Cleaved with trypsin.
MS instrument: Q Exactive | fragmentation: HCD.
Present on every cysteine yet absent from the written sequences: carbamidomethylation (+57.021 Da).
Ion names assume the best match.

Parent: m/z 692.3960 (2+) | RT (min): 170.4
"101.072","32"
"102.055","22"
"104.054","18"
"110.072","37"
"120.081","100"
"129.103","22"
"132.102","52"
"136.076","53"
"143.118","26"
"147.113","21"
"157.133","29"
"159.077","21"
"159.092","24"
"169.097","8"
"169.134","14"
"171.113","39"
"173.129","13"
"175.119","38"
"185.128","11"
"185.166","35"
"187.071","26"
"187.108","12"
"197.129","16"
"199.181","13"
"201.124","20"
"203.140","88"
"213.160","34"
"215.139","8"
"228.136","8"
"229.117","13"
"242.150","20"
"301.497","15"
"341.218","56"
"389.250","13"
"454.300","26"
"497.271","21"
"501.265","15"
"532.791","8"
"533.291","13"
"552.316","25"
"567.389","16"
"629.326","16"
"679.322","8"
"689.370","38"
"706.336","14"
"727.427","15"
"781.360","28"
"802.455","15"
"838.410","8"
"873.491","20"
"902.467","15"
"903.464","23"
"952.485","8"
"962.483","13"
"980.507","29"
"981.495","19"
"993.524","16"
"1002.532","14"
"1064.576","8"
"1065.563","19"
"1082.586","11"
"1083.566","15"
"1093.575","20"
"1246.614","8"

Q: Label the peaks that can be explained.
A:
132.102: y_1 +L
203.140: y_2 +A
213.160: b_2 +VL
341.218: b_3 +Q
454.300: b_4 +L
567.389: b_5 +I
1082.586: b_10
185.128: y_2-H2O
1064.576: b_10-H2O
1065.563: b_10-NH3
185.166: a_2
242.150: int AVA
101.072: Q immonium

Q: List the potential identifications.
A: VLQLINDNTAVAL [99%]

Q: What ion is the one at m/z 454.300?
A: The peak at m/z 454.300 comes from b_4, that is, the first 4 residues (VLQL), charge 1+.

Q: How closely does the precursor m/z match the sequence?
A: Expected m/z 692.3957; deviation +0.4 ppm.